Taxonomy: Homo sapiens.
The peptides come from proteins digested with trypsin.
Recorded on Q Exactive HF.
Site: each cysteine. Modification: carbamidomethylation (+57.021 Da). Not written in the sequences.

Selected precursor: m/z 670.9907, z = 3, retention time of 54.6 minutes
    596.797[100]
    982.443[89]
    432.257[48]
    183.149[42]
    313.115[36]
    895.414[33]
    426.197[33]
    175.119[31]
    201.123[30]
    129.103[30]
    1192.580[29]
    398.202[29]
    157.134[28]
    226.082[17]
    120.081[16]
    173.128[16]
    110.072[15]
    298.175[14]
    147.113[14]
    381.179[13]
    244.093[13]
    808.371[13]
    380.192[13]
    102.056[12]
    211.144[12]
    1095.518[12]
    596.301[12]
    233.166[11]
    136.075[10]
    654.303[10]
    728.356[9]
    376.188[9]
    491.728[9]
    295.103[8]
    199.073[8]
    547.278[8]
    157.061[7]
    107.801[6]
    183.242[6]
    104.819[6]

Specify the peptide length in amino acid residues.
18 residues long.

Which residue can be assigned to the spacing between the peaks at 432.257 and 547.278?
It works out to 115.021, which fits asparagine (N) with deamidation (residue mass 115.027).

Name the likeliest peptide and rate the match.
ENSLLFDPLSSSSSN[+0.9840]KER, 99%

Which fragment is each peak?
596.797 y11++, 982.443 y9+, 432.257 y3+, 183.149 internal PL-CO, 313.115 b3-H2O+, 895.414 y8+, 426.197 b4-H2O+, 175.119 y1+, 201.123 internal SL, 1192.580 y11+, 226.082 b2-H2O+, 120.081 imm. F, 173.128 internal SL-CO, 298.175 internal PLS, 244.093 b2+, 808.371 y7+, 102.056 a1+, 211.144 internal PL, 1095.518 y10+, 654.303 y12++, 376.188 internal LFD, 491.728 y9++, 547.278 y4+